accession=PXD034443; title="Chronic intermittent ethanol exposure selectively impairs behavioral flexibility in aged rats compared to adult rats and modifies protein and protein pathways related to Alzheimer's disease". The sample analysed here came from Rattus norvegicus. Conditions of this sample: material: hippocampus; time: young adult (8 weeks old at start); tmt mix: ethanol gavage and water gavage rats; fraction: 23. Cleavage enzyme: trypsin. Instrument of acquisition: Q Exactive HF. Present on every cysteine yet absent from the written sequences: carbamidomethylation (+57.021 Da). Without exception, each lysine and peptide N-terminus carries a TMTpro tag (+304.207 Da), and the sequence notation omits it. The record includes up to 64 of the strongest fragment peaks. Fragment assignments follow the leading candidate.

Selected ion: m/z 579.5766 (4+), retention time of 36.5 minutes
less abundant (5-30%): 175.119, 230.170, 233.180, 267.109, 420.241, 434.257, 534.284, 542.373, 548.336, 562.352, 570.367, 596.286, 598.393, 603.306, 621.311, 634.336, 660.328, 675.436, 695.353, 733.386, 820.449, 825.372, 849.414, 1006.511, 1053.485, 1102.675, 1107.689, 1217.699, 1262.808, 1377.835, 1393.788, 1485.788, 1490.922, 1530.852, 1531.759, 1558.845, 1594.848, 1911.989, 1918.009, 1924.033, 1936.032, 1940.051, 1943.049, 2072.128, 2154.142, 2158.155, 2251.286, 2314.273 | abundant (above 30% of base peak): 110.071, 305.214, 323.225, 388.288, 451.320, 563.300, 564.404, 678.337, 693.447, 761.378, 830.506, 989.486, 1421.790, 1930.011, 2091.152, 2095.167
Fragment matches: [(451.320, "y1 +K"), (564.404, "y2 +L"), (693.447, "y3 +E"), (830.506, "y4 +H"), (1262.808, "y5 +K"), (1377.835, "y6 +D"), (1490.922, "y7 +I"), (420.241, "b1 +D"), (534.284, "b2 +N"), (621.311, "b3 +S"), (678.337, "b4 +G"), (825.372, "b5 +M(ox)"), (1053.485, "b7 +ID"), (1485.788, "b8 +K"), (675.436, "y3-H2O"), (603.306, "b3-H2O"), (660.328, "b4-H2O"), (761.378, "b5-CH4SO"), (989.486, "b7-CH4SO"), (1421.790, "b8-CH4SO"), (1558.845, "b9-CH4SO"), (267.109, "internal-HE"), (542.373, "internal-KH-CO"), (548.336, "internal-DK"), (570.367, "internal-KH"), (110.071, "H immonium"), (305.214, "whole tag")]
Best candidate: DNSGM(ox)IDKHELK, secure, 99%
Theoretical neutral mass: 2314.2773 Da | Mass error: +0.0 ppm | Backbone bonds with an ion: 11 of 11 | Observed mass: 2314.277 Da